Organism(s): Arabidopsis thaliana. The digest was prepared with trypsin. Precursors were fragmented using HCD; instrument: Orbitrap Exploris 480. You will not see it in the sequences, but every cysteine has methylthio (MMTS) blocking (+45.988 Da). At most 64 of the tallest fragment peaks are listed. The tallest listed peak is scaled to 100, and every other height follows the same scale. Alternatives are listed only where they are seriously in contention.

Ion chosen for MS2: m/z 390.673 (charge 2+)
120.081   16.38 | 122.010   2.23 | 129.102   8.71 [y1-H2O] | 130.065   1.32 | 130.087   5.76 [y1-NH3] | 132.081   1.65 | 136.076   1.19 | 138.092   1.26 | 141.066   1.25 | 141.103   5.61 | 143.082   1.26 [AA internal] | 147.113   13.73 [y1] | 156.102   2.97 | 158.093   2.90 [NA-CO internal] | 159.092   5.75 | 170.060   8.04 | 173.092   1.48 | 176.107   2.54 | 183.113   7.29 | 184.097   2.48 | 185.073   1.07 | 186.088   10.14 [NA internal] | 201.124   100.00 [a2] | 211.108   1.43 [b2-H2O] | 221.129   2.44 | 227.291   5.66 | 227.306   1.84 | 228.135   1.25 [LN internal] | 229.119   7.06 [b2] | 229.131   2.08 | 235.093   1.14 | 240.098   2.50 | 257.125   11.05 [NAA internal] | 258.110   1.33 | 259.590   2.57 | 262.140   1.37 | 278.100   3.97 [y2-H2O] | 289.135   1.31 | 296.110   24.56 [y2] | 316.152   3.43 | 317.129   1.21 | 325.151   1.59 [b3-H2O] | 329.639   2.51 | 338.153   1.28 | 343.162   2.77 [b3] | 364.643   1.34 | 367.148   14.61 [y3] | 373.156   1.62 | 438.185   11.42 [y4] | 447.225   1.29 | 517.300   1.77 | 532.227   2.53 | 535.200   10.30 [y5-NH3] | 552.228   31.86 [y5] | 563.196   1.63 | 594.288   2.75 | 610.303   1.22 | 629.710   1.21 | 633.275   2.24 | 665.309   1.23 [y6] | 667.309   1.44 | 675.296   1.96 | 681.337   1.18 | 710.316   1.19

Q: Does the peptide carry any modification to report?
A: No, nothing to report.

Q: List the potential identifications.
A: DLNAACK (prob. 99%)